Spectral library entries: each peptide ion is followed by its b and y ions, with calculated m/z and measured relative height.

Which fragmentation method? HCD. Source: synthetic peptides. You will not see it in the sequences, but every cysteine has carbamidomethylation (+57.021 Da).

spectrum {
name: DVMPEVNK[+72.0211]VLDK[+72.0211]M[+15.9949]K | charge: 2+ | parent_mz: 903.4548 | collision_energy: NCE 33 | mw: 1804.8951
    147.113  17 y1
    215.103  100 b2
    294.148  20 y2
    346.143  7 b3
    494.264  32 y3
    572.238  3 b5
    609.291  46 y4
    722.375  65 y5
    730.887  43 y11^2+
    796.407  7 y12^2+
    821.444  45 y6
    1021.560  17 y7
    1135.603  38 y8
    1234.671  23 y9
    1363.714  12 y10
    1460.766  39 y11
    1591.807  3 y12
}

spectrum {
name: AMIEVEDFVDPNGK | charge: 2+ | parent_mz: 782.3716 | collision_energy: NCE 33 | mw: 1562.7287
    147.113  14 y1
    203.085  46 b2
    204.134  8 y2
    316.169  12 b3
    318.177  5 y3
    415.230  100 y4
    445.212  15 b4
    530.257  20 y5
    544.280  2 b5
    629.325  10 y6
    776.394  12 y7
    891.421  16 y8
    1020.463  19 y9
    1119.532  25 y10
    1248.574  16 y11
    1361.658  5 y12
}

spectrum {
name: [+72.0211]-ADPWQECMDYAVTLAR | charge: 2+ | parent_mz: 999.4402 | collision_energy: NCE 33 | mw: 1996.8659
    175.119  40 y1
    246.156  27 y2
    359.240  27 y3
    460.288  100 y4
    559.356  37 y5
    630.393  49 y6
    793.457  37 y7
    908.484  24 y8
}

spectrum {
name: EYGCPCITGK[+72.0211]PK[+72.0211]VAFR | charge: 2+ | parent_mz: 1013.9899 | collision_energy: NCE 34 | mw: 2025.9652
    175.119  16 y1
    293.113  8 b2
    322.187  9 y2
    350.135  6 b3
    393.224  22 y3
    492.293  8 y4
    692.409  4 y5
    789.462  100 y6
    989.578  11 y7
    1046.599  60 y8
    1147.647  97 y9
    1260.731  30 y10
}

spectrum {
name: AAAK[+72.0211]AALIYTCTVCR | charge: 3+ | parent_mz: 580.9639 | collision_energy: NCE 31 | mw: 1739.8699
    143.081  45 b2
    175.119  100 y1
    214.119  23 b3
    335.200  7 b7^2+
    391.742  2 b8^2+
    414.235  36 b4
    480.207  4 y7^2+
    485.272  30 b5
    523.798  4 b10^2+
    556.309  68 b6
    593.291  24 y9^2+
    628.810  10 y10^2+
    664.328  31 y11^2+
    669.393  60 b7
    764.387  7 y12^2+
    796.344  3 y6
    835.424  4 y14^2+
    959.407  3 y7
}

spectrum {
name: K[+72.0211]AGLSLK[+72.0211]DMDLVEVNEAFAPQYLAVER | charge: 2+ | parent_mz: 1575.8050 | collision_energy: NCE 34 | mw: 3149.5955
    175.119  22 y1
    272.160  16 b2
    304.162  13 y2
    329.182  37 b3
    403.230  10 y3
    442.266  15 b4
    474.267  22 y4
    529.298  10 b5
    587.351  8 y5
    642.382  9 b6
    750.414  10 y6
    842.498  7 b7
    957.525  9 b8
    975.526  100 y8
    1046.563  41 y9
    1088.546  4 b19^2+
    1088.566  4 b9
    1193.631  26 y10
    1203.593  9 b10
    1264.668  24 y11
    1393.711  11 y12
    1507.754  30 y13
    1606.822  17 y14
    1735.865  27 y15
    1834.933  11 y16
    1948.017  4 y17
}

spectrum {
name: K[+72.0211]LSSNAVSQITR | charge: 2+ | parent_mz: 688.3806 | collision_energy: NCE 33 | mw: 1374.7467
    175.119  6 y1
    276.167  5 y2
    314.207  14 b2
    389.251  3 y3
    401.239  12 b3
    430.230  1 b8^2+
    488.265  1 y9^2+
    488.271  1 b4
    517.309  3 y4
    602.314  1 b5
    604.341  21 y5
    673.352  2 b6
    703.410  15 y6
    772.420  1 b7
    774.447  12 y7
    888.490  14 y8
    975.522  22 y9
    1062.554  100 y10
    1175.638  17 y11
}

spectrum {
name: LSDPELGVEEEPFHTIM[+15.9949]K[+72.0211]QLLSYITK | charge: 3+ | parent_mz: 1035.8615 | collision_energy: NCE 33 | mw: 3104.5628
    147.113  72 y1
    201.123  77 b2
    248.160  100 y2
    361.245  70 y3
    524.308  33 y4
    542.246  51 b5
    611.340  98 y5
    655.330  43 b6
    724.424  45 y6
    832.458  28 y13^2+
    954.519  56 y15^2+
    1083.561  50 y17^2+
    1148.083  70 y18^2+
    1165.683  39 y9
    1226.127  93 y20^2+
    1282.669  74 y21^2+
    1395.717  49 y23^2+
}

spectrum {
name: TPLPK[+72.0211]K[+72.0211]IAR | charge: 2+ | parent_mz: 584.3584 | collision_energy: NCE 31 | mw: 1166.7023
    175.119  16 y1
    199.108  34 b2
    246.156  5 y2
    305.184  1 b5^2+
    312.192  22 b3
    359.240  3 y3
    380.240  2 y5^2+
    405.242  1 b6^2+
    409.245  1 b4
    428.766  57 y6^2+
    461.784  1 b7^2+
    485.308  15 y7^2+
    497.303  1 b8^2+
    533.835  8 y8^2+
    559.356  6 y4
    759.472  6 y5
    809.477  1 b6
    856.525  100 y6
    922.561  1 b7
    969.609  17 y7
    1066.662  2 y8
}

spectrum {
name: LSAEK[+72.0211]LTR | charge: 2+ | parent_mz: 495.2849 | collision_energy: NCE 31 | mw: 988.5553
    175.119  37 y1
    201.123  49 b2
    276.167  34 y2
    295.187  1 y4^2+
    359.708  4 y5^2+
    389.251  27 y3
    395.227  15 y6^2+
    401.203  19 b4
    438.743  5 y7^2+
    589.367  43 y4
    718.409  41 y5
    789.446  100 y6
    876.479  79 y7
}

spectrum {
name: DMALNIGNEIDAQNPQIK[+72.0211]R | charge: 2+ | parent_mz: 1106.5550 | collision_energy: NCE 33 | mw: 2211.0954
    175.119  86 y1
    247.075  56 b2
    318.112  80 b3
    375.235  32 y2
    545.239  15 b5
    616.378  16 y4
    713.430  84 y5
    834.439  20 y14^2+
    1026.569  53 y8
    1141.596  73 y9
    1254.680  33 y10
    1497.766  31 y12
    1554.787  100 y13
    1781.914  24 y15
}

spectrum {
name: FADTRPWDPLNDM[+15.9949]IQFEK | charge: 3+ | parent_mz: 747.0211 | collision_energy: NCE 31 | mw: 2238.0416
    147.113  58 y1
    219.113  37 b2
    276.155  21 y2
    334.140  10 b3
    344.674  8 b6^2+
    423.224  41 y3
    463.718  1 y7^2+
    495.227  29 b8^2+
    520.740  2 y8^2+
    543.754  17 b9^2+
    551.282  34 y4
    591.289  23 b5
    625.808  37 y10^2+
    657.317  12 b11^2+
    664.366  18 y5
    788.348  3 b13^2+
    811.402  15 y6
    874.421  7 b7
    908.920  2 b15^2+
    926.429  24 y7
    953.462  14 y15^2+
    989.448  100 b8
    1010.975  12 y16^2+
    1040.472  54 y8
    1046.975  13 b17^2+
    1086.500  4 b9
    1153.556  8 y9
    1199.584  8 b10
    1250.609  11 y10
    1313.627  4 b11
    1365.635  1 y11
    1428.654  1 b12
    1575.690  1 b13
    1648.768  2 y13
}

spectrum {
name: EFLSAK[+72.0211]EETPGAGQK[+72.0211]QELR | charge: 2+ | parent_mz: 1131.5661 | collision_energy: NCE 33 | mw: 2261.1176
    175.119  11 y1
    277.118  12 b2
    288.203  6 y2
    390.202  4 b3
    417.246  4 y3
    545.304  6 y4
    745.420  3 y5
    748.388  3 b6
    930.500  14 y7
    1001.537  4 y8
    1006.473  3 b8
    1058.559  7 y9
    1155.612  100 y10
    1256.659  22 y11
    1385.702  23 y12
    1514.745  19 y13
    1714.861  9 y14
    1785.898  4 y15
    1872.930  4 y16
}

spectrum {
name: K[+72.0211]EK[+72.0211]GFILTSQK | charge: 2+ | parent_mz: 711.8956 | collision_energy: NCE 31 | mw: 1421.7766
    147.113  100 y1
    275.171  11 y2
    330.166  53 b2
    362.203  78 y3
    367.690  4 b5^2+
    463.251  50 y4
    530.282  48 b3
    531.297  17 b8^2+
    547.316  10 y9^2+
    576.335  47 y5
    611.838  4 y10^2+
    689.419  38 y6
    734.372  25 b5
    836.488  17 y7
    847.456  6 b6
    893.509  70 y8
    1061.588  1 b8
    1093.625  60 y9
    1148.620  22 b9
    1222.668  17 y10
}